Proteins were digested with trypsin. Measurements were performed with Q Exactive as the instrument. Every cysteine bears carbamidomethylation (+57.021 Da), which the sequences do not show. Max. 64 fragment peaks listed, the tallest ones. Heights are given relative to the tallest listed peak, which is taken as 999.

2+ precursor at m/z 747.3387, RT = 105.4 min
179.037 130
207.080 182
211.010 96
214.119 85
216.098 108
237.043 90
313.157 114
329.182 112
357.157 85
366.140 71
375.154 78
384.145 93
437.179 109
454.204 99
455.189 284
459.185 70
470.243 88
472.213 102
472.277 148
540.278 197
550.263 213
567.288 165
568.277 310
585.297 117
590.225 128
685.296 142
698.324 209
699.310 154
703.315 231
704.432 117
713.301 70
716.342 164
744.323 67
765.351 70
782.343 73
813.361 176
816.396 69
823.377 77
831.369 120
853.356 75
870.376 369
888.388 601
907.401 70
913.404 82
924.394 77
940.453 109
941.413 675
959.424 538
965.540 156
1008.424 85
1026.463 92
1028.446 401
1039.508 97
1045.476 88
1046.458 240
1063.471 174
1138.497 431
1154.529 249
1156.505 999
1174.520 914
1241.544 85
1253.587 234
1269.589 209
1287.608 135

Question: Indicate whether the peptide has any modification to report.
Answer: No modifications to list.

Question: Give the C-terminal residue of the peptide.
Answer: It is glycine (G).

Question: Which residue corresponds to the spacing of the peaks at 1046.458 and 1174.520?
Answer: Delta = 128.062; match: glutamine (Q) (residue mass 128.059).

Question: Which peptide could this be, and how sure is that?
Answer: GTAGNALMDGASQLMG
Assignment confidence: high
Lower-ranked matches: none found

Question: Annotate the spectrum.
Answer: 207.080 [y2]; 216.098 [internal-SQ]; 329.182 [internal-SQL]; 454.204 [b6-H2O]; 455.189 [b6-NH3]; 472.213 [b6]; 567.288 [b7-H2O]; 568.277 [b7-NH3]; 585.297 [b7]; 698.324 [b8-H2O]; 699.310 [b8-NH3]; 716.342 [b8]; 813.361 [b9-H2O]; 831.369 [b9]; 870.376 [b10-H2O]; 888.388 [b10]; 941.413 [b11-H2O]; 959.424 [b11]; 1028.446 [b12-H2O]; 1046.458 [b12]; 1156.505 [b13-H2O]; 1174.520 [b13]; 1269.589 [b14-H2O]; 1287.608 [b14]

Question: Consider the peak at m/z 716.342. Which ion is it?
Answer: m/z 716.342 is due to b8, that is, the first 8 residues (GTAGNALM), charge 1+.